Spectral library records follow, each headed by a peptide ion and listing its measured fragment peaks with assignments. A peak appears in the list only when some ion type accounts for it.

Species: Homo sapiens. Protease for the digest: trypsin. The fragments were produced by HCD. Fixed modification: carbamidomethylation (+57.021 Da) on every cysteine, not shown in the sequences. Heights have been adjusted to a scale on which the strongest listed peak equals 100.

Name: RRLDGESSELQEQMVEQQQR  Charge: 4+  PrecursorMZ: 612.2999
175.119; 19% = y1
240.096; 22% = int QE-18
242.151; 5% = int LQ
243.134; 100% = b6^3
258.108; 15% = int QE
303.177; 11% = y2
371.193; 4% = int ELQ
431.237; 12% = y3
515.748; 12% = b9^2
541.317; 8% = b4
542.269; 8% = y4-17
559.294; 32% = y4
636.320; 7% = b11^2
670.324; 8% = y5-18
671.311; 8% = y5-17
688.337; 63% = y5
787.404; 51% = y6
918.444; 35% = y7
1029.475; 7% = y8-17
1046.505; 10% = y8
1175.539; 6% = y9
Posterior probability: 0.99

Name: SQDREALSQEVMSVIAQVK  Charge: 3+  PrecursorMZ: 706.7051
129.103; 12% = y1-18
147.113; 19% = y1
200.104; 23% = int AQ
216.099; 58% = b2
240.099; 12% = int QE-18
246.182; 27% = y2
258.110; 25% = int QE
313.189; 27% = int IAQ
345.142; 36% = int SQE
356.230; 25% = y3-18
357.215; 22% = y3-17
374.241; 21% = y3
444.214; 14% = b8^2
445.279; 75% = y4
499.239; 12% = b9-18^2
508.245; 14% = b9^2
558.363; 87% = y5
563.765; 14% = b10-18^2
564.259; 14% = b10-17^2
564.760; 15% = b10-17^2 isotope
572.769; 42% = b10^2
616.271; 18% = b5
657.429; 41% = y6
659.311; 13% = a6
687.310; 59% = b6
744.465; 100% = y7
772.397; 16% = a7
800.393; 97% = b7
869.417; 21% = b8-18
875.505; 92% = y8
887.426; 41% = b8
974.580; 30% = y9
1015.484; 24% = b9
1144.527; 40% = b10
Posterior probability: 0.99

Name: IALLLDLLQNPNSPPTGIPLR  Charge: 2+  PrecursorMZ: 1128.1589
175.119; 16% = y1
298.214; 14% = b3
385.257; 100% = y3
411.298; 12% = b4
524.383; 8% = b5
555.362; 13% = y5
639.409; 28% = b6
752.495; 37% = b7
850.517; 74% = y8
865.579; 16% = b8
937.546; 13% = y9
993.641; 8% = b9
1090.644; 8% = b10-17
1107.688; 14% = b10
1148.646; 67% = y11
1262.687; 29% = y12
1373.727; 7% = y13-17
1390.759; 11% = y13
Posterior probability: 0.99